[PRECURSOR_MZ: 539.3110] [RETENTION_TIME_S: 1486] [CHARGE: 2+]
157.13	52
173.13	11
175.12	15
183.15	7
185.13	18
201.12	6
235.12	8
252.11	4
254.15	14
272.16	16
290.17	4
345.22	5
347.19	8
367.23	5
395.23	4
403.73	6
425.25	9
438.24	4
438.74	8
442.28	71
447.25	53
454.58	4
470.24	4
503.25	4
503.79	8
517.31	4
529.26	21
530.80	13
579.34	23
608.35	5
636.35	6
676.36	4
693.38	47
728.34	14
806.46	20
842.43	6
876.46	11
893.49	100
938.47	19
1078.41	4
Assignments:
175.12	y1
636.35	y5
806.46	y7
403.73	y7^2
893.49	y8
447.25	y8^2
185.13	b2
272.16	b3
676.36	b7
395.23	y7-NH3^2
876.46	y8-NH3
438.24	y8-H2O^2
438.74	y8-NH3^2
254.15	b3-H2O
157.13	a2
530.80	prec-NH3^2
Sequence: LASGIFSRAR, 50%; or LASIGFSRAR, 45%

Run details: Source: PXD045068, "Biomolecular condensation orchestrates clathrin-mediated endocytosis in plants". Origin (species): Arabidopsis thaliana. Recorded for this sample: strain: PSB-D; material: cell suspension culture. Enzyme: trypsin. Instrument | Q Exactive.